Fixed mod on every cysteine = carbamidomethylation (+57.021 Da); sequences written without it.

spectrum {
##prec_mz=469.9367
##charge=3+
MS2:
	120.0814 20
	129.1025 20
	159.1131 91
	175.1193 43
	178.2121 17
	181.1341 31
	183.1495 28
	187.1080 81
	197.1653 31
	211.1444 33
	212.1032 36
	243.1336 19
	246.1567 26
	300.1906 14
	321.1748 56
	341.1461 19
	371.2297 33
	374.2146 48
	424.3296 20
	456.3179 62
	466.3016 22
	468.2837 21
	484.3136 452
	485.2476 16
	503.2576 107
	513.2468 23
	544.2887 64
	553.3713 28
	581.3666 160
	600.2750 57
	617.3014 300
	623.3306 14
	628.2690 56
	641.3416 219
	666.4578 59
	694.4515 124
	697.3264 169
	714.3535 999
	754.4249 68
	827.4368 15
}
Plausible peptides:
- KIEIPLPNEQAR - very high, 99%
Modified residues: none; Monoisotopic mass: 1406.7882 Da; Cleavages seen: 9 of 11; Order not shown by the fragments: K1-E3
Ions assigned: 175.1193 y_1 | 183.1495 IP-CO internal | 211.1444 IP internal | 212.1032 PN internal | 243.1336 IE internal | 246.1567 y_2 | 341.1461 PNE internal | 371.2297 b_3 | 374.2146 y_3 | 456.3179 a_4 | 466.3016 b_4-H2O | 484.3136 b_4 | 485.2476 y_4-H2O | 503.2576 y_4 | 553.3713 a_5 | 581.3666 b_5 | 600.2750 y_5-NH3 | 617.3014 y_5 | 666.4578 a_6 | 694.4515 b_6 | 697.3264 y_6-NH3 | 714.3535 y_6 | 827.4368 y_7

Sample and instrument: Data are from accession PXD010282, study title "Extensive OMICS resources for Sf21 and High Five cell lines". The study covers Spodoptera frugiperda and Trichoplusia ni. Conditions of this sample: strain: High Five; material: cells; extract: tryptic peptides, high pH reversed-phase prefractionated; method: MaxQuant Andromeda peak list, HCD FTMS. The digesting enzyme was trypsin. Peaks come from MaxQuant's processed lists, in which most multiply charged fragments are given as 1+.